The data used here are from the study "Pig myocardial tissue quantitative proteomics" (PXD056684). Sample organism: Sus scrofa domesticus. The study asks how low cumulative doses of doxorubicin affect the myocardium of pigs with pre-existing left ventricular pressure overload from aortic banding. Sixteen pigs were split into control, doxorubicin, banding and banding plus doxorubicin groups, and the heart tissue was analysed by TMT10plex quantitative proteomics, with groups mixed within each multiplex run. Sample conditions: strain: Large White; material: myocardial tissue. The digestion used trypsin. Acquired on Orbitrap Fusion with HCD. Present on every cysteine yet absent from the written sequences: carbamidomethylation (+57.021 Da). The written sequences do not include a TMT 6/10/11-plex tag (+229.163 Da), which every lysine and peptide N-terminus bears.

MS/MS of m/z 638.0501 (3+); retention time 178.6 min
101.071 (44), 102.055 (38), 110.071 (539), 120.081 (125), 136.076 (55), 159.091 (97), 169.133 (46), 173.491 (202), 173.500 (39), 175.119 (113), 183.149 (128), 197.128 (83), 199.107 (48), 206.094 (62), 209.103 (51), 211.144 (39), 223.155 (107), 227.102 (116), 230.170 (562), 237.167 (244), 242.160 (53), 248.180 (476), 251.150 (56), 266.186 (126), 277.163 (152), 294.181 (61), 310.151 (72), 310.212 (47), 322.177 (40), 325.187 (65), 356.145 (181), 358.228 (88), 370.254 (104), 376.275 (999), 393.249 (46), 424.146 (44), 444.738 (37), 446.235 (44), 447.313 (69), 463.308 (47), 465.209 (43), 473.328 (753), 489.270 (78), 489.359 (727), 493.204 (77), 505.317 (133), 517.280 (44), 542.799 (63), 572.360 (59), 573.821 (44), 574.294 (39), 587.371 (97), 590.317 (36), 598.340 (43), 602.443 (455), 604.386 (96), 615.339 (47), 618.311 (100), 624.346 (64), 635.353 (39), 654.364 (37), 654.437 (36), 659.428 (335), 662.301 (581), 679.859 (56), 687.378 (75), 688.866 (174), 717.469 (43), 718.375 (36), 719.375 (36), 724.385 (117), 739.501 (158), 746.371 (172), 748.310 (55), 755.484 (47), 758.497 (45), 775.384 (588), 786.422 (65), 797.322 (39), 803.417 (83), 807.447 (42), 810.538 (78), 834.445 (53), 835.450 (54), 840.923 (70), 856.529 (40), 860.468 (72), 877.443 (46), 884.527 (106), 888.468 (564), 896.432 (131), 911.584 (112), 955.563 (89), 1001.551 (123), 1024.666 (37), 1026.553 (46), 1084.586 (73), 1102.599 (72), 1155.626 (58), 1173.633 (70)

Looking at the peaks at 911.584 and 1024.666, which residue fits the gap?
Peak-to-peak difference 113.082; matches leucine or isoleucine (L/I), residue mass 113.084.

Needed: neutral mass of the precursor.
1911.128 Da, where the mass equals 3 times (m/z − 1.00728).

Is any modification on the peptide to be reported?
None to report.

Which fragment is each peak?
376.28 is y_1 +K; 489.36 is y_2 +L; 602.44 is y_3 +I; 739.50 is y_4 +H; 370.25 is y_4²⁺; 810.54 is y_5 +A; 911.58 is y_6 +T; 1024.67 is y_7 +I; 662.30 is b_4; 775.38 is b_5 +I; 888.47 is b_6 +L; 1001.55 is b_7 +I; 1102.60 is b_8 +T; 1173.63 is b_9 +A; 1084.59 is b_8-H2O; 1155.63 is b_9-H2O; 860.47 is a_6; 209.10 is internal AH; 223.16 is internal HI-CO; 251.15 is internal HI; 310.15 is internal TAH; 102.06 is imm(E); 110.07 is imm(H); 230.17 is intact tag

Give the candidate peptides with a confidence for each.
MGEDILITAHILK
How sure: high, 99%

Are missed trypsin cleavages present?
No.

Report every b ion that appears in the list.
b4, b5, b6, b7, b8 and b9.

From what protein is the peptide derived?
Acyl-coenzyme A thioesterase 13 (ACOT13, A0A8D2BPI2), residues 96 to 108.

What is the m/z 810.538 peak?
The annotation at m/z 810.538 is y_5, which stands for the last 5 residues (AHILK), charge 1+.